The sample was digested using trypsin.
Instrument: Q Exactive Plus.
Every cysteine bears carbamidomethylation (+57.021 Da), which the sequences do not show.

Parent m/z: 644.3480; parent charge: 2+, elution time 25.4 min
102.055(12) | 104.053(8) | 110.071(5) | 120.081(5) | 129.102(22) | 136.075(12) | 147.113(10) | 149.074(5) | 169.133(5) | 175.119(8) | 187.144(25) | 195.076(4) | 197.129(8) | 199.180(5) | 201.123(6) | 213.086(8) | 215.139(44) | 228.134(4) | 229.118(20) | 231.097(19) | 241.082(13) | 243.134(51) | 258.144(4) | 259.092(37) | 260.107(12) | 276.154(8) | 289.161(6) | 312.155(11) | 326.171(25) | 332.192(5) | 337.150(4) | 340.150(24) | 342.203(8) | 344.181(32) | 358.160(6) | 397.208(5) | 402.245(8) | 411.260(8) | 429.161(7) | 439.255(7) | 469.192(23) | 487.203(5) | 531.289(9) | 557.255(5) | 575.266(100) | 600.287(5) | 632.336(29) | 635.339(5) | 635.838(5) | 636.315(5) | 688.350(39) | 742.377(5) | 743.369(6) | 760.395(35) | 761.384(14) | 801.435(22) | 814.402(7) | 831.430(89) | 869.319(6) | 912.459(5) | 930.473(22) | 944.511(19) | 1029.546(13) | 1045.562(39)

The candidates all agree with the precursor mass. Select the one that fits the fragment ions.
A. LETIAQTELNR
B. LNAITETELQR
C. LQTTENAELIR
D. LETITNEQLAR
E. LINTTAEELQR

A, that is, LETIAQTELNR. How many b and y ions match? 11 for A, 2 for B, 1 for C, 6 for D and 1 for E.

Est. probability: 0.99
Fragment assignments:
- immonium E, 102.055
- y1, 175.119
- ET-H2O internal, 213.086
- a2, 215.139
- LN internal, 228.134
- ET internal, 231.097
- b2, 243.134
- y2, 289.161
- b3-H2O, 326.171
- b3, 344.181
- y3, 402.245
- b4-H2O, 439.255
- y4, 531.289
- y5, 632.336
- precursor-H2O^2, 635.339
- precursor-NH3^2, 635.838
- y6-H2O, 742.377
- y6-NH3, 743.369
- y6, 760.395
- y7-NH3, 814.402
- y7, 831.430
- y8, 944.511
- y9, 1045.562